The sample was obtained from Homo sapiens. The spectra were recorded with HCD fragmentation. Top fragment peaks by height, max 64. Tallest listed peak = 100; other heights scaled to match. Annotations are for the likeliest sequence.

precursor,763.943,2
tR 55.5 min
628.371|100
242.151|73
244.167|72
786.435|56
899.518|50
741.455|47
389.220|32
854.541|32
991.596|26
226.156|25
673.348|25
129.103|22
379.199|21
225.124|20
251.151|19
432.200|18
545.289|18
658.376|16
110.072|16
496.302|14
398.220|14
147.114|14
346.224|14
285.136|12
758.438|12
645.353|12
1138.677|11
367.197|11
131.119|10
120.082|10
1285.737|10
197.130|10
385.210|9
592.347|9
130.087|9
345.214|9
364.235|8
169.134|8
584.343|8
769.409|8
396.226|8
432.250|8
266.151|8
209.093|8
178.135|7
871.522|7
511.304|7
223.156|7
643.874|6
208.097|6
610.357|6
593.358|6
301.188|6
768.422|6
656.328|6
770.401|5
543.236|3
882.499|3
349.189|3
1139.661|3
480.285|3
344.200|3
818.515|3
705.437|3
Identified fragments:
- y1 +K, 147.114
- y2 +P, 244.167
- y3 +T, 345.214
- y4 +S, 432.250
- y6 +PV, 628.371
- y7 +I, 741.455
- y8 +L, 854.541
- y9 +H, 991.596
- y9²⁺, 496.302
- y10 +F, 1138.677
- y11 +F, 1285.737
- b2 +LQ, 242.151
- b3 +F, 389.220
- b5 +FH, 673.348
- b6 +L, 786.435
- b7 +I, 899.518
- y1-H2O, 129.103
- y1-NH3, 130.087
- y2-H2O, 226.156
- y6-H2O, 610.357
- b2-NH3, 225.124
- b5-NH3, 656.328
- b6-H2O, 768.422
- b6-NH3, 769.409
- b6-NH3²⁺, 385.210
- b7-NH3, 882.499
- a5, 645.353
- a6, 758.438
- a7, 871.522
- internal PV-CO, 169.134
- internal PV, 197.130
- internal HL-CO, 223.156
- internal HL, 251.151
- internal FH, 285.136
- internal HLI, 364.235
- internal FHL, 398.220
- internal FHLI, 511.304
- internal FFHL, 545.289
- immonium H, 110.072
- immonium F, 120.082
Possible sequences:
- LQFFHLIPVSTPK	0.99
Chemical formula: C75H115N17O17; Theoretical neutral mass: 1525.8657 Da; Source protein: 2-phosphoxylose phosphatase 1 (PXYLP1, Q8TE99); Order taken from the database: L1-Q2, P8-V9